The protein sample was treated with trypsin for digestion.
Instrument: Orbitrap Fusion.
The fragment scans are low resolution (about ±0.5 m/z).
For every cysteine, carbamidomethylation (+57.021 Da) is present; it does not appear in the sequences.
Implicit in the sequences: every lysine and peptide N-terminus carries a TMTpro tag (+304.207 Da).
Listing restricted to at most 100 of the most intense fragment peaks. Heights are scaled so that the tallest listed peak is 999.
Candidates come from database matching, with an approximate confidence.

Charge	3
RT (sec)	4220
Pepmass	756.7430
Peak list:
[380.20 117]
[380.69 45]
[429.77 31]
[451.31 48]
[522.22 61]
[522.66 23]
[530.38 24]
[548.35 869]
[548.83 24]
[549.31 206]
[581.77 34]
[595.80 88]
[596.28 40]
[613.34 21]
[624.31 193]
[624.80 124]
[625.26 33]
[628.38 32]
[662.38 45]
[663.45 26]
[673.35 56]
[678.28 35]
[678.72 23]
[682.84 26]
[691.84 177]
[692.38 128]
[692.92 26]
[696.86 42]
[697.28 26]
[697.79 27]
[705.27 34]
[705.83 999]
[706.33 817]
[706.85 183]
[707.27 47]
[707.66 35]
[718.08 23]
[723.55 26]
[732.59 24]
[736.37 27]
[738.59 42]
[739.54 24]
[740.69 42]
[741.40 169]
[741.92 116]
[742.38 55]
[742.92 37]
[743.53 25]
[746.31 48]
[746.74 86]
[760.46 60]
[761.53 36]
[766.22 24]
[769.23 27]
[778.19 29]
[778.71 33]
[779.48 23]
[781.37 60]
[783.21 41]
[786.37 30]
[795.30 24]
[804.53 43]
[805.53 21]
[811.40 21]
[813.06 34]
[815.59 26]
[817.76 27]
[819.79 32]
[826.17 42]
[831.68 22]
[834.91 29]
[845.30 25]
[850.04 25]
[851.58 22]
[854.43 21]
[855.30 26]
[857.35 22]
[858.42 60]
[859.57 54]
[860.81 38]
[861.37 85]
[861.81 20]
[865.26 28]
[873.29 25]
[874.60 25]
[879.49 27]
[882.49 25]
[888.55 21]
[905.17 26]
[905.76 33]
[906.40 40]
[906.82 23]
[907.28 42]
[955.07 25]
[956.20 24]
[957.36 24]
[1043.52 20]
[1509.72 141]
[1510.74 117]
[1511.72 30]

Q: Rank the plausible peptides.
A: WHQTADFGYVPNPK
Assignment confidence: 0.99
Not ruled out: none in contention

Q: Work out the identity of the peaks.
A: y1+ at 451.31, y2+ at 548.35, y3+ at 662.38, y4++ at 380.20, y5+ at 858.42, y8++ at 613.34, b2+ at 628.38, b4+ at 857.35, b6+ at 1043.52, b7++ at 595.80, b8++ at 624.31, b9++ at 705.83, b10+ at 1509.72, b12++ at 861.37, y4-H2O+ at 741.40, b10-H2O++ or b10-NH3++ at 746.74, b10+ isotope at 1510.74

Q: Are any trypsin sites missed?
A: None present.

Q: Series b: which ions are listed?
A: b2, b4, b6, b7, b8, b9, b10 and b12.